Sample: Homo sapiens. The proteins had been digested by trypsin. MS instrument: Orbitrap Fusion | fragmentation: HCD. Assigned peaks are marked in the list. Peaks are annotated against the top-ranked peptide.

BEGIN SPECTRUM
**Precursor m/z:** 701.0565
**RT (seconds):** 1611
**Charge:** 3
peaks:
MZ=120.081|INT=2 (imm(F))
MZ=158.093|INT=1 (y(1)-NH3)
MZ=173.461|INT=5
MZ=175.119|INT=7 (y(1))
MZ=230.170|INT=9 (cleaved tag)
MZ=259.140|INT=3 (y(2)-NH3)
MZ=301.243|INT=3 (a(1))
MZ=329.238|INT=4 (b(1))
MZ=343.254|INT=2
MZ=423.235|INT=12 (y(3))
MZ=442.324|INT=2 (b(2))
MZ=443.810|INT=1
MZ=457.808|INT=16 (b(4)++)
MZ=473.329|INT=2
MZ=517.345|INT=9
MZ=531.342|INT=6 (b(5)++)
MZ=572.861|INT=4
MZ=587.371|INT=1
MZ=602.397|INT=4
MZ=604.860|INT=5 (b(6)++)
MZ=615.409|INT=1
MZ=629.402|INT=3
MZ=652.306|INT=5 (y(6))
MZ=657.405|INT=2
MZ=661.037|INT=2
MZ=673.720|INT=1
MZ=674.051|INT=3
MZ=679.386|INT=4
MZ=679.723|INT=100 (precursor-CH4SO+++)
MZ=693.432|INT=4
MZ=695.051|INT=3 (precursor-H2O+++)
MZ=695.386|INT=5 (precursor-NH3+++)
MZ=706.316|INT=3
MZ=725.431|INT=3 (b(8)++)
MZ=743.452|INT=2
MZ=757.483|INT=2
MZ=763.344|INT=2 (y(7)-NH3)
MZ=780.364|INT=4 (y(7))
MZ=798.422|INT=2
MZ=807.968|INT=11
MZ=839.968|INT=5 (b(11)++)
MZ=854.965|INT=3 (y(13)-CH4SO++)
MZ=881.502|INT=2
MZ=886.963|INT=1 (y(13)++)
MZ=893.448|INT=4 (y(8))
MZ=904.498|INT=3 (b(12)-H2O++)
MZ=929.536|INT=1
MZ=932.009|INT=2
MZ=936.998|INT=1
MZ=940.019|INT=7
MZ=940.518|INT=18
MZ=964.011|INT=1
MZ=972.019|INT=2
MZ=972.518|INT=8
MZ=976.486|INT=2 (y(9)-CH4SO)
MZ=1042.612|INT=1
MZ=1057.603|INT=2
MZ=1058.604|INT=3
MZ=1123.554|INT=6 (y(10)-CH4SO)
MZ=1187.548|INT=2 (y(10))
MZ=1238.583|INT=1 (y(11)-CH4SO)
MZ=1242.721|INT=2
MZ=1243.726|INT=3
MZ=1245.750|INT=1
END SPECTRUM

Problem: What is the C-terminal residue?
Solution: Arginine, written R.

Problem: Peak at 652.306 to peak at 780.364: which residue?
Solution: A difference of 128.058 is observed; it matches glutamine (Q), residue mass 128.059.

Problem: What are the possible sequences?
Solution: {"[TMT6plex]-VIK[TMT6plex]DFM[Oxidation]IQGGDFTR": 0.99}

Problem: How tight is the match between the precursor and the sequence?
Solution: The error is +1.6 ppm, given a calculated m/z of 701.0554.